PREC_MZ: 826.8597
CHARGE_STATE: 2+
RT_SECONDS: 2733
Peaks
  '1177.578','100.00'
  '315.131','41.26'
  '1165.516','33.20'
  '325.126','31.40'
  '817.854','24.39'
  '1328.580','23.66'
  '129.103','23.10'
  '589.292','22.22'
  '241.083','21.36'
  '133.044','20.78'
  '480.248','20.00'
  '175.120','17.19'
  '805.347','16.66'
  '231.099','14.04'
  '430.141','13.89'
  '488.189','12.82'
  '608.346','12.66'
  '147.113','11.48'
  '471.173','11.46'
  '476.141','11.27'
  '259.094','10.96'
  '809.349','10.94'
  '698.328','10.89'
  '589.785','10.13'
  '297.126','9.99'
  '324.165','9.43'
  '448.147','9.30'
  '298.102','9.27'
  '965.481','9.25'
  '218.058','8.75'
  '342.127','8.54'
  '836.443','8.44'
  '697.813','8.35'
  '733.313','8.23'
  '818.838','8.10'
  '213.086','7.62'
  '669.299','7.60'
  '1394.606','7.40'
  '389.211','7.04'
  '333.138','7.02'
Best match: EEGC[Carbamidomethyl]PDEEVKGFEK [good, 90%]
Modified residues: carbamidomethylation on C4; Chemical formula: C69H105N17O28S; Theoretical neutral mass: 1651.7036 Da; Bonds covered: 8 of 13; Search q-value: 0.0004; From protein: TCTP domain-containing protein (NEMVEDRAFT_v1g132059, A7SUA9); Position in protein: 66-79; Protein's organism: Nematostella vectensis
Peaks accounted for: 129.103: y1-H2O; 133.044: C(cam) immonium; 147.113: y1; 213.086: int(PD); 218.058: int(GC[Carbamidomethyl]); 231.099: a2; 241.083: b2-H2O; 259.094: b2; 298.102: b3-H2O; 342.127: int(PDE); 430.141: int(GC[Carbamidomethyl]PD); 448.147: a4; 471.173: int(PDEE); 476.141: b4; 480.248: y4; 589.292: y10++; 608.346: y5; 669.299: y11++; 697.813: y12++; 817.854: prec-H2O++; 836.443: y7; 965.481: y8; 1177.578: y10; 1394.606: y12

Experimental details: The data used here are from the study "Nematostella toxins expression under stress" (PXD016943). Derived from Nematostella vectensis. Recorded for this sample: material: whole polyps (3 females pooled); strain: North Carolina population; treatment: control (20 °C, normal conditions). The sample was digested using trypsin. Run on Q Exactive, fragmented with HCD.